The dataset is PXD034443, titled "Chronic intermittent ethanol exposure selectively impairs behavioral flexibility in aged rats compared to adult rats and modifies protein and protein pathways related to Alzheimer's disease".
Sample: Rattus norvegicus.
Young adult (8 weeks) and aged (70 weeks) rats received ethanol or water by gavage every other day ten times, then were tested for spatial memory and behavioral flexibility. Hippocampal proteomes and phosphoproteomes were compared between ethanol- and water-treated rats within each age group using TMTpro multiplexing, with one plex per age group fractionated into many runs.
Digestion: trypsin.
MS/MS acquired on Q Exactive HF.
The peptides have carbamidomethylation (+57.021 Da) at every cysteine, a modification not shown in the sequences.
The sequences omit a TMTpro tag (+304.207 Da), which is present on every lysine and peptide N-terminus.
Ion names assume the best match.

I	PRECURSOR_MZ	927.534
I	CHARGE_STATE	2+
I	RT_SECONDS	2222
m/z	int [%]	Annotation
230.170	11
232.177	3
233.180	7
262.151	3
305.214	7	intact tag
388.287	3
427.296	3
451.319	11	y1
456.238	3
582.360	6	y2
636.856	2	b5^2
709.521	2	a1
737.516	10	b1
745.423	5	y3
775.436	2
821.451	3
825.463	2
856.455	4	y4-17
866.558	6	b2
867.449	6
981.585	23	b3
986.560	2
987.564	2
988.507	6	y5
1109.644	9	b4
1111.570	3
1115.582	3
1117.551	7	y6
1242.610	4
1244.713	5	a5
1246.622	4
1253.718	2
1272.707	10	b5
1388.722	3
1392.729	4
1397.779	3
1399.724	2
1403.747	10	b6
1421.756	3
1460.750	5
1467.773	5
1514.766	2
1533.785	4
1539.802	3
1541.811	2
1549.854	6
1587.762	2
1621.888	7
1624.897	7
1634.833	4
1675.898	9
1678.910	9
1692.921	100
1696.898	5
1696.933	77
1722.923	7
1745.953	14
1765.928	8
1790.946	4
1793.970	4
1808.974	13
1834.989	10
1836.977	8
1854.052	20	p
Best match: KEDQYMK, 0.99
Monoisotopic mass: 1853.0539 Da
Matched intensity: 27%
Bonds covered: 6 of 6
Residues whose order the peaks leave open: none